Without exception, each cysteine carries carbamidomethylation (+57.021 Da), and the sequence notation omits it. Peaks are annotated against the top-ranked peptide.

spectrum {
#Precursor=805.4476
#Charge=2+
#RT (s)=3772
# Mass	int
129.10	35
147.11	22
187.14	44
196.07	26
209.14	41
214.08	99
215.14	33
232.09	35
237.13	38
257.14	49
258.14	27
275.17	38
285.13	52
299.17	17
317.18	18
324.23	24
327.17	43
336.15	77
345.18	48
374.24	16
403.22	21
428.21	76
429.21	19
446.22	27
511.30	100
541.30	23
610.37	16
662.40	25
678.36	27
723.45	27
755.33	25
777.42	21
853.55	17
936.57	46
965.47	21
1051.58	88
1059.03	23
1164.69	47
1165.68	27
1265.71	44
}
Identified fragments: 147.11 [y1] | 275.17 [y2] | 374.24 [y3] | 511.30 [y4] | 610.37 [y5] | 723.45 [y6] | 936.57 [y9] | 1051.58 [y10] | 1265.71 [y12] | 232.09 [b2] | 345.18 [b3] | 446.22 [b4] | 129.10 [y1-H2O] | 258.14 [y2-NH3] | 214.08 [b2-H2O] | 327.17 [b3-H2O] | 428.21 [b4-H2O] | 541.30 [b5-H2O] | 317.18 [a3] | 187.14 [int(TI-CO)] | 209.14 [int(VH-CO)] | 215.14 [int(TI)] | 237.13 [int(VH)]
What it could be:
#1 (+43.01)-STITLDGGVLVHVQK: probable
Elemental formula: C70H120N20O23; Precursor mass error: -1.8 ppm; Explained intensity: 65%; Neutral mass: 1608.881 Da

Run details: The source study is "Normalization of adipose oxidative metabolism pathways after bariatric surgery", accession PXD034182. Species of origin: Homo sapiens. Conditions of this sample: material: subcutaneous abdominal adipose tissue; clinical group: morbid obesity; time: baseline (at surgery). Cleavage enzyme: trypsin. Fragmentation: HCD; instrument: Q Exactive HF.